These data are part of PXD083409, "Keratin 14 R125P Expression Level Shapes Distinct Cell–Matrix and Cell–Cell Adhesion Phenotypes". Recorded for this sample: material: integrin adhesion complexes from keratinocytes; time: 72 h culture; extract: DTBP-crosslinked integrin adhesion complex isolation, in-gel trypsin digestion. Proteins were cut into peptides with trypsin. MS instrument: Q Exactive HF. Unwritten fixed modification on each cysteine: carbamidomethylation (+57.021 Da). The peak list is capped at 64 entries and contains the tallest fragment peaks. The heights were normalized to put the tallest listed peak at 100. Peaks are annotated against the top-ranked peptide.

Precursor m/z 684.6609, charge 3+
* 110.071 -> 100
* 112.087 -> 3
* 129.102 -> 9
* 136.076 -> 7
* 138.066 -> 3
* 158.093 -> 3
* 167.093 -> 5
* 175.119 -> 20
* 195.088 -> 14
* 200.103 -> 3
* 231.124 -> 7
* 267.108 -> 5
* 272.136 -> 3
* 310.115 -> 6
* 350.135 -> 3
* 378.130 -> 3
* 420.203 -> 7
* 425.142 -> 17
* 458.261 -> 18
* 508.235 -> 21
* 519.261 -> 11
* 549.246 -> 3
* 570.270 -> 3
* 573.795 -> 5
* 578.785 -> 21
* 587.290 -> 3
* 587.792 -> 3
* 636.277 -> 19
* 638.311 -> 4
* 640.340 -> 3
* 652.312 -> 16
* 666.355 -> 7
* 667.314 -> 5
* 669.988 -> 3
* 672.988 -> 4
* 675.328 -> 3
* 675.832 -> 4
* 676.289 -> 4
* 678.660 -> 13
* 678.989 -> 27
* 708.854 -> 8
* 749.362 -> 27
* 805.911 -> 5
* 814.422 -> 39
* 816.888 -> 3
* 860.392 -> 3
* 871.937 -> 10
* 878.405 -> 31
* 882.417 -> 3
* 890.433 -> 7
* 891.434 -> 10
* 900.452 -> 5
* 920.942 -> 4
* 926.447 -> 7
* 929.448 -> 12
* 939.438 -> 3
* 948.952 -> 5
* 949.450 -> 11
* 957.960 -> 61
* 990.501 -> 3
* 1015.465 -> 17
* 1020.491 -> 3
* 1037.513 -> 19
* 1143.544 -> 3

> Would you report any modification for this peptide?
No, there is none to report.

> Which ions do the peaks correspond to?
immonium H at 110.07; y16^2 at 957.96; y13^2 at 814.42; y7 at 878.41; prec-17^3 at 678.99; y6 at 749.36; y8^2 at 508.24; b10-18^2 at 578.79; y1 at 175.12; b9 at 1037.51; y5 at 636.28; b4 at 425.14; y8 at 1015.47; b11^2 at 652.31; b2 at 195.09; prec-18^3 at 678.66; y15^2 at 929.45; y16-17^2 at 949.45; b9^2 at 519.26; y14^2 at 871.94; b12^2 at 708.85; y3 at 420.20; b3 at 310.12; y13-17^2 at 805.91; int(HE) at 267.11; y16-18^2 at 948.95; a2 at 167.09; y15-17^2 at 920.94; y4 at 549.25; b14^2 at 816.89; y7-18 at 860.39; y1-17 at 158.09; b10^2 at 587.79; immonium R-17 at 112.09; b15^2 at 882.42; b16^2 at 939.44; y2-17 at 272.14; b9-17 at 1020.49

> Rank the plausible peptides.
HGDDLRNTKHEISEMNR, 99%

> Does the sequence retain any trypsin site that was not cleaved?
2, after R6 and K9.

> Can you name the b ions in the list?
b2, b3, b4, b9, b10, b11, b12, b14, b15 and b16.